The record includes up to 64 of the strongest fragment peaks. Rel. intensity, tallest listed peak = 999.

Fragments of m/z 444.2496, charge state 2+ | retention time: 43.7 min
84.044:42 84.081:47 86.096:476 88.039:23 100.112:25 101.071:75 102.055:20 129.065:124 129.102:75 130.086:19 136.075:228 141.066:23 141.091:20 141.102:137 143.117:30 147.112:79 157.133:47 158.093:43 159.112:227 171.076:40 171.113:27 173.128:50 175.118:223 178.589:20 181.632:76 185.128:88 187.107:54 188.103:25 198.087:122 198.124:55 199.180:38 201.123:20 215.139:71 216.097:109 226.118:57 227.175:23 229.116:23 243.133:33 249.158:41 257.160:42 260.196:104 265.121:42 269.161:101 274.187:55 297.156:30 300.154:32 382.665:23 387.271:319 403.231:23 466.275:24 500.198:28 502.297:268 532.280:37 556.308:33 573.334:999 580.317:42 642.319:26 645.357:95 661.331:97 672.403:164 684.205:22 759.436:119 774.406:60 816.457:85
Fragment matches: 175.118 y1; 274.187 y2; 387.271 y3; 502.297 y4; 573.334 y5; 672.403 y6; 759.436 y7; 816.457 y8; 129.065 b2; 216.097 b3; 158.093 y1-NH3; 257.160 y2-NH3; 556.308 y5-NH3; 198.087 b3-H2O; 297.156 b4-H2O; 101.071 a2; 188.103 a3; 143.117 internal VA-CO; 159.112 internal SV-CO; 171.113 internal VA; 187.107 internal SV; 201.123 internal DL-CO; 229.116 internal DL; 300.154 internal ADL; 86.096 imm. L/I; 88.039 imm. D
Candidates, best first:
1. AGSVADLVR 99%
Molecular formula: C37H66N12O13
Bond coverage: 8 of 8
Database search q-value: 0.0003
Neutral mass: 886.485 Da
Order taken from the database: none

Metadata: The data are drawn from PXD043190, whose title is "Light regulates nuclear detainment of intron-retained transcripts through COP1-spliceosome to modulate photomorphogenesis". In terms of species, the sample is from Arabidopsis thaliana. The sample: genotype: DCS2 overexpression (YFP tag); treatment: immunoprecipitation bait DCS2 (YFP tag). Protein digestion was performed with trypsin. MS2 spectra: HCD, acquired on Orbitrap Fusion.